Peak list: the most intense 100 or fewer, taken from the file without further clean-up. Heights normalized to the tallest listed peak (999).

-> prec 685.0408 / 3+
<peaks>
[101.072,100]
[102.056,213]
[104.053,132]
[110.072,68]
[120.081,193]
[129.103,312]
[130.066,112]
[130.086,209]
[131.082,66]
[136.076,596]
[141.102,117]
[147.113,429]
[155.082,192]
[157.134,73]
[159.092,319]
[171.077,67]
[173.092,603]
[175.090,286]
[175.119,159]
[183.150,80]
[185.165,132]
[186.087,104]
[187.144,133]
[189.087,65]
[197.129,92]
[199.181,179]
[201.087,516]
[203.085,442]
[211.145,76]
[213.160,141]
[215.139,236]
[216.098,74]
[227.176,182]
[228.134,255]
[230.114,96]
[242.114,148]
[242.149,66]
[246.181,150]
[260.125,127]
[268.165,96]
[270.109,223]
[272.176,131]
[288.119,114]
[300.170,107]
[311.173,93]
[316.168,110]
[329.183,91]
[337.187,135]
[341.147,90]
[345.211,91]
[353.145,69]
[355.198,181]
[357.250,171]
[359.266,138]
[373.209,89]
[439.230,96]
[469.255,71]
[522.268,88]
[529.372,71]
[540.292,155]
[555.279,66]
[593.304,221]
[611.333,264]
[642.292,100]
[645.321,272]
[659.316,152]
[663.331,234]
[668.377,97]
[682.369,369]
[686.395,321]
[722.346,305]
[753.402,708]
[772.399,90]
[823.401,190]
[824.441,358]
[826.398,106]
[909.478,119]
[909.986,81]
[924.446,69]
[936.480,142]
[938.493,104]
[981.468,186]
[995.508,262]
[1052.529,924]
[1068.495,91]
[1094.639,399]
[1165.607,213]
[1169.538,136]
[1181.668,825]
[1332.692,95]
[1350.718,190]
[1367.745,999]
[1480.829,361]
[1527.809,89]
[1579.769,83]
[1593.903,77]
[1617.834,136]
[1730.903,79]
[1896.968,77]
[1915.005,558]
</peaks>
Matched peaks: 102.056 -> imm(E); 110.072 -> imm(H); 129.103 -> y1-H2O; 130.086 -> y1-NH3; 147.113 -> y1; 159.092 -> imm(W); 173.092 -> a2; 201.087 -> b2; 246.181 -> y2; 260.125 -> a3; 270.109 -> b3-H2O; 288.119 -> b3; 341.147 -> b4-H2O; 359.266 -> y3; 373.209 -> int(SATL); 529.372 -> y5; 555.279 -> b6-H2O; 1094.639 -> y11; 1181.668 -> y12; 1350.718 -> y13-NH3; 1367.745 -> y13; 1480.829 -> y14; 1593.903 -> y15
Best match: AESATLLWSGSGNHLAVLVK [99%]
Modifications: none
Molecular formula: C92H149N25O28
Calculated monoisotopic mass: 2052.1004 Da
Precursor mass error: +0.1 ppm
Bonds covered: 11 of 19
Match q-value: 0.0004
Protein's organism: Trypanosoma brucei
Observed mass: 2052.101 Da

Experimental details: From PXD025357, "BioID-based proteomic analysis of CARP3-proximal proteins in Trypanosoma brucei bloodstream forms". Taxon: Trypanosoma brucei. Sample conditions: material: cells; time: bloodstream form. The sample was digested using trypsin. Instrument used: Q Exactive. Where isotope peaks gave a fragment's charge, it was converted to its singly charged m/z.